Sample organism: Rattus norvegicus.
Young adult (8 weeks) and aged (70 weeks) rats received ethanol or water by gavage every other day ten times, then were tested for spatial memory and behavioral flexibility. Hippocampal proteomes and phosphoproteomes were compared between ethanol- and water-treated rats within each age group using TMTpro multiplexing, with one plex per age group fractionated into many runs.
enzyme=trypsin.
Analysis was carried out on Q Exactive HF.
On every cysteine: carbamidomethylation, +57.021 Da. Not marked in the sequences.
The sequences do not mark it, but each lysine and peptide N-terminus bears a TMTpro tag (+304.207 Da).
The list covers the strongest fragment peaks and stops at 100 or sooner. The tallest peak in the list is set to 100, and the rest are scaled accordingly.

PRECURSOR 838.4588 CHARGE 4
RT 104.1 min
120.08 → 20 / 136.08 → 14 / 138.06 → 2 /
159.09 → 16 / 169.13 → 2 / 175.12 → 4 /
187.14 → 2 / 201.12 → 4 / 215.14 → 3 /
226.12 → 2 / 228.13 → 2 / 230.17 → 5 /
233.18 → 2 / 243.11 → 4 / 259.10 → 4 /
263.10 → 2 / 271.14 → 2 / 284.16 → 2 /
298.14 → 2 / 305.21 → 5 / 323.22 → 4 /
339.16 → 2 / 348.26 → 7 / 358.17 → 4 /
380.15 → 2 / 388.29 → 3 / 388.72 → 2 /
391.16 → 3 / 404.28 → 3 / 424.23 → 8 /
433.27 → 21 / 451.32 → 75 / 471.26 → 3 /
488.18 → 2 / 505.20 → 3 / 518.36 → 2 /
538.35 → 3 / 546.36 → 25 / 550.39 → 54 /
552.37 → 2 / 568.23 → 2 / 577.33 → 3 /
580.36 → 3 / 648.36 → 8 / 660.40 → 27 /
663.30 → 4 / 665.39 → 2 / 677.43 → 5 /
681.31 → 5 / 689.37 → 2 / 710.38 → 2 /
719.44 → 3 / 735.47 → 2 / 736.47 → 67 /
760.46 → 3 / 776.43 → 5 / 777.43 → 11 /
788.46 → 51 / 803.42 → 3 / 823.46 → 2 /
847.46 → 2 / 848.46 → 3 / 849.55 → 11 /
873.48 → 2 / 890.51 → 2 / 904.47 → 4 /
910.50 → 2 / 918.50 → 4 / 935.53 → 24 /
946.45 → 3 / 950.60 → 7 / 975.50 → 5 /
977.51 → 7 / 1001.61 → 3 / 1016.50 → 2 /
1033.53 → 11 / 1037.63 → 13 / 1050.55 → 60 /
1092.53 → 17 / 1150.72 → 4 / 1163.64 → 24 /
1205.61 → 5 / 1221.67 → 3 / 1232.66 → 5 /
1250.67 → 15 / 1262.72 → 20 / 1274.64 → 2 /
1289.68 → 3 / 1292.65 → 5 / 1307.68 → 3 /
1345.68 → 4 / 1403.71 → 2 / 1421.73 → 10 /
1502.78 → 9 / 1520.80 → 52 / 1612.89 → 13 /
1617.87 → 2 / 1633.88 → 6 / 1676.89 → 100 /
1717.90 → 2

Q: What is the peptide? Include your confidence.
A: QINQFDLSGNVITSSEYLSTLWVK [0.99]

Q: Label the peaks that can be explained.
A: y1+ 451.32, y2+ 550.39, y3+ 736.47, y4+ 849.55, y5+ 950.60, y6+ 1037.63, y7+ 1150.72, b1+ 433.27, b2+ 546.36, b3+ 660.40, b4+ 788.46, b5+ 935.53, b6+ 1050.55, b7+ 1163.64, b8+ 1250.67, b9+ 1307.68, b10+ 1421.73, b11+ 1520.80, b12+ 1633.88, y3-NH3+ 719.44, b5-NH3+ 918.50, b6-NH3+ 1033.53, b8-H2O+ 1232.66, b9-H2O+ 1289.68, b10-H2O+ 1403.71, b11-H2O+ 1502.78, a2+ 518.36, int. IT-CO 187.14, int. LS 201.12, int. IT 215.14, int. IN 228.13, int. NQ 243.11, int. SGN 259.10, int. FD 263.10, int. GNV 271.14, int. SGNV 358.17, int. SEY 380.15, int. QFD 391.16, int. NQFD 505.20, immonium F 120.08, immonium Y 136.08, immonium W 159.09, intact tag 305.21

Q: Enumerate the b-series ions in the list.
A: b1, b2, b3, b4, b5, b6, b7, b8, b9, b10, b11 and b12.

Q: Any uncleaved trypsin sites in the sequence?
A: There are none.

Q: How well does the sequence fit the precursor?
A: The theoretical value, m/z 838.4587, yields a relative error of +0.2 ppm.

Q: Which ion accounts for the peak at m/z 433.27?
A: Identity of m/z 433.27: b1+ - the first residue (Q), charge 1+.